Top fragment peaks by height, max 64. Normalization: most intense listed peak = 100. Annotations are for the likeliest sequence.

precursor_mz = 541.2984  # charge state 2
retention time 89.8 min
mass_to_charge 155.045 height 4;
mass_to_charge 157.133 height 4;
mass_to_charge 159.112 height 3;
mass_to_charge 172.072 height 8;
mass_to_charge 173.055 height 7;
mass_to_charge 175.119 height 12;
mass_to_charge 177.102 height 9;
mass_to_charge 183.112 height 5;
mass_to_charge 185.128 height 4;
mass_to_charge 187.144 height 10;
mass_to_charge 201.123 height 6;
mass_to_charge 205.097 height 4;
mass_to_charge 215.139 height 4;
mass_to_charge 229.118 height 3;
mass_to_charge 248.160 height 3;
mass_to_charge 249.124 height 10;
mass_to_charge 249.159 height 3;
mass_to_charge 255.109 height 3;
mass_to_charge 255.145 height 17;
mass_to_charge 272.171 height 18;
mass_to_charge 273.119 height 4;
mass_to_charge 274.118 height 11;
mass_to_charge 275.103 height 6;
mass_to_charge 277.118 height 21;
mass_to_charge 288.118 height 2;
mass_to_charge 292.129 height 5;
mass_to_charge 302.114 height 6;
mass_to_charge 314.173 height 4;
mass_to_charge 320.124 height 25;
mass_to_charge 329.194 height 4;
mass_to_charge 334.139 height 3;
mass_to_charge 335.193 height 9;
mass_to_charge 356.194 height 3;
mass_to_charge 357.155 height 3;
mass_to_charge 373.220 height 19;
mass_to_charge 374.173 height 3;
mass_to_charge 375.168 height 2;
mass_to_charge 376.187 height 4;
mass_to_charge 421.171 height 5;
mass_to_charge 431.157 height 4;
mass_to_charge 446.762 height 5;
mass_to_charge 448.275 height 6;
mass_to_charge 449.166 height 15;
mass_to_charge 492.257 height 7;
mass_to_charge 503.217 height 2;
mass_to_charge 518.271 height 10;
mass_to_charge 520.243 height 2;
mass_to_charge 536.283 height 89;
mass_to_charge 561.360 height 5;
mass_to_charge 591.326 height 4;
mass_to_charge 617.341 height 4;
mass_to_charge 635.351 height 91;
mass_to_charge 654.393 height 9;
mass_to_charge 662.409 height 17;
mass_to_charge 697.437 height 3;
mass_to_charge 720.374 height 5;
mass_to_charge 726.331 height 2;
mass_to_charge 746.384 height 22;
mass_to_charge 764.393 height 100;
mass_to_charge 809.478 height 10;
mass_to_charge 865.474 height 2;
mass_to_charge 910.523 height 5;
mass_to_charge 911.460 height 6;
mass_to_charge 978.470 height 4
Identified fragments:
155.045	b2-NH3
172.072	b2
248.160	y2
255.109	b3-H2O
273.119	b3
335.193	y3
446.762	y8-H2O 2+
448.275	y4
561.360	y5
662.409	y6
809.478	y7
910.523	y8
Assignment: GNTFTLLSTK
ID confidence: 0.90
PTMs: none; Calculated mass: 1080.5815 Da; Mass error: +0.7 ppm; Cleavages seen: 7 of 9; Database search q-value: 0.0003; From protein: Large ribosomal subunit protein bL31 (rpmE, P58413); Residues: 19-28; Protein's organism: Aquifex aeolicus; Termini: one end was not made by the enzyme

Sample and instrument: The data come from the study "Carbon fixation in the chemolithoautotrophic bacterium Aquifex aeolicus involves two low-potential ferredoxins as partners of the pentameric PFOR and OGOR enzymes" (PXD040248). Sample source (organism): Aquifex aeolicus. Experimental condition: strain: VF5; material: cells; medium: SME mineral medium with thiosulfate under H2/CO2; time: late exponential phase; extract: total protein extract (5% SDS), S-Trap digestion. The digesting enzyme was trypsin. MS/MS on Q Exactive, fragmentation by HCD.